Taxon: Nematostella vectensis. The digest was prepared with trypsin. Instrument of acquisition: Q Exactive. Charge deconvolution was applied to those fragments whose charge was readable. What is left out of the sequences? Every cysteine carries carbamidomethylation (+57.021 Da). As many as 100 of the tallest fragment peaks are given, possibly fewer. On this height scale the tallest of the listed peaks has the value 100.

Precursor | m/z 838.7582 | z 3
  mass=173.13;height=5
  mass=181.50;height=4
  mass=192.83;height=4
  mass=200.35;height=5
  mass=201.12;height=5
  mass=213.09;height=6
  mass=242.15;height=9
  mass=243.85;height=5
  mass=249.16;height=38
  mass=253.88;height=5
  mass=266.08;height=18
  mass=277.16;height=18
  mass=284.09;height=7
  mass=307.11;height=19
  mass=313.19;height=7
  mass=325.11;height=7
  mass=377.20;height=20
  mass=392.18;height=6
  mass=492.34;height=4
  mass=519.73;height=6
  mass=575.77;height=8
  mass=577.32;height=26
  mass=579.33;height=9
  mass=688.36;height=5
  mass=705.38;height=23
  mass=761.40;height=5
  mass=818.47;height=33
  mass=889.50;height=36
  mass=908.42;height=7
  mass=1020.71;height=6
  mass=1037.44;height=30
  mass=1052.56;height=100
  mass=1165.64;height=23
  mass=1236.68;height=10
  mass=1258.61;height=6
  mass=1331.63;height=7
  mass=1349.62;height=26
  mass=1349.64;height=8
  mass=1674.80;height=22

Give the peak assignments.
377.20: y3
577.32: y5
705.38: y6
818.47: y7
889.50: y8
1052.56: y9
1165.64: y10
1236.68: y11
277.16: b2
392.18: b3
1037.44: b9
1349.62: b12
1331.63: b12-H2O
249.16: a2
173.13: int(SL-CO)
201.12: int(SL)
242.15: int(LQ)
313.19: int(LQA)

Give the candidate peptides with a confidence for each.
YIDSDSNLELQALYALQSLTEK
How sure: almost certain
Next best: nothing close

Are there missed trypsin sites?
There are none.